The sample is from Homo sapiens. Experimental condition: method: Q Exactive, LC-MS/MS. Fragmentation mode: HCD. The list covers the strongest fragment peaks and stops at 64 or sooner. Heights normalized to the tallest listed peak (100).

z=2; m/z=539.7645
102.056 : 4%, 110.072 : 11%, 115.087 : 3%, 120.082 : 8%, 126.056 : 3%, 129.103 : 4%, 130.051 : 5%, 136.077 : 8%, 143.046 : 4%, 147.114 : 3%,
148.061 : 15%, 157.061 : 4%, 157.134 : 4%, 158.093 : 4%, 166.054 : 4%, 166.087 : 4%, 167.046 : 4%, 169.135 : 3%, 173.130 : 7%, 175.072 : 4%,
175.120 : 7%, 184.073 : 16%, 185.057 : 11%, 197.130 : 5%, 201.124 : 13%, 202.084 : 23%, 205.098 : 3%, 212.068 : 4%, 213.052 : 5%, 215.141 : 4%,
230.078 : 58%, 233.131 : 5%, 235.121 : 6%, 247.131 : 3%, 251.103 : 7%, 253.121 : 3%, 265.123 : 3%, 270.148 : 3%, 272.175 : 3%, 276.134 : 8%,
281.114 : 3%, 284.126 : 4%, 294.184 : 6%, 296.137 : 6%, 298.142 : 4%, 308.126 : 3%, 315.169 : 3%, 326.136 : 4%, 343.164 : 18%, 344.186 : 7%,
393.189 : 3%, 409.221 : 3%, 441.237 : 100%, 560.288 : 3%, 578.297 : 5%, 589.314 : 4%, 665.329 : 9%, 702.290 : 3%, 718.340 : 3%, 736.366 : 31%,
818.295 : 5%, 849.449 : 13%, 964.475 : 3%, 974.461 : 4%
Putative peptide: NDIASHPPVE
Assignment confidence: 0.99
Runners-up: none in contention
Modifications: none | Formula: C46H71N13O17 | Mass error: +5.0 ppm | Cleavages seen: 9 of 9 | From protein: Staphylococcal nuclease domain-containing protein 1 (SND1, Q7KZF4) | Species: Homo sapiens | Measured neutral mass: 1077.514 Da | Order not shown by the fragments: none
Peak assignments:
immonium E 102.056
immonium H 110.072
y1-H2O 130.051
y1 148.061
int PV-CO 169.135
int PV 197.130
a2 202.084
b2-H2O 212.068
b2-NH3 213.052
b2 230.078
int HP 235.121
y2 247.131
int PPV 294.184
int ASH 296.137
a3 315.169
b3-NH3 326.136
b3 343.164
y3 344.186
int ASHP 393.189
int IASH 409.221
y4 441.237
y5-H2O 560.288
y5 578.297
y6 665.329
y7 736.366
y8 849.449
y9 964.475